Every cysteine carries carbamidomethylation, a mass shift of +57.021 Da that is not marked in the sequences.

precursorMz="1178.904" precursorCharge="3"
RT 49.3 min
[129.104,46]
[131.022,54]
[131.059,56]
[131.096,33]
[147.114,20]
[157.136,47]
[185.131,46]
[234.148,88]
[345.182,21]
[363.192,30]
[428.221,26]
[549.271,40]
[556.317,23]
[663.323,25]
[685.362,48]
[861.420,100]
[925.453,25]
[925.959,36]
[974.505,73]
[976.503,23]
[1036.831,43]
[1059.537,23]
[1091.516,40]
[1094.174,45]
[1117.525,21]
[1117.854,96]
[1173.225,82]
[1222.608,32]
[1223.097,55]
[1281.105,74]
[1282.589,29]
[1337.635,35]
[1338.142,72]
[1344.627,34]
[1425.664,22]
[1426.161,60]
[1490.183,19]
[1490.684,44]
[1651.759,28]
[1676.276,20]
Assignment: ALAGDKEYQDYYYLRPAQENGDLPTNWESK
Posterior probability: 90%
Mods: none
From protein: Alpha,alpha-phosphotrehalase (treC, A0AAW9K4P6)
Organism: Carnobacterium maltaromaticum
Measured neutral mass: 3533.690 Da
Residues whose order the peaks leave open: A1-L2, A3-D5, Y8-D10, Y13-R15, P16-D22, P24-T25
Fragment assignments:
[129.104,46] [y1-H2O]
[131.022,54] [unknown]
[131.059,56] [unknown]
[131.096,33] [unknown]
[147.114,20] [y1]
[157.136,47] [a2]
[185.131,46] [b2]
[234.148,88] [y2]
[345.182,21] [y3-H2O]
[363.192,30] [y3]
[428.221,26] [b5]
[549.271,40] [y4]
[556.317,23] [b6]
[663.323,25] [y5]
[685.362,48] [b7]
[861.420,100] [y7]
[925.453,25] [b15++]
[925.959,36] [b15++ isotope]
[974.505,73] [y8]
[976.503,23] [unknown]
[1036.831,43] [unknown]
[1059.537,23] [y18++]
[1091.516,40] [b10]
[1094.174,45] [unknown]
[1117.525,21] [y28+++]
[1117.854,96] [unknown]
[1173.225,82] [precursor-NH3+++]
[1222.608,32] [y20++]
[1223.097,55] [unknown]
[1281.105,74] [b22++]
[1282.589,29] [unknown]
[1337.635,35] [b23++]
[1338.142,72] [b23++ isotope]
[1344.627,34] [unknown]
[1425.664,22] [y23++]
[1426.161,60] [y23++ isotope]
[1490.183,19] [y24++]
[1490.684,44] [y24++ isotope]
[1651.759,28] [unknown]
[1676.276,20] [unknown]

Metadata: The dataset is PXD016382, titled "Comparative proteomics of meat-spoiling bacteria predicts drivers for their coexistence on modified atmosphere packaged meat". Conditions of this sample: material: bacterial cells; medium: meat simulation medium; time: exponential growth phase. For digestion, trypsin was used. The instrument was Q Exactive HF-X, and the fragmentation method was HCD.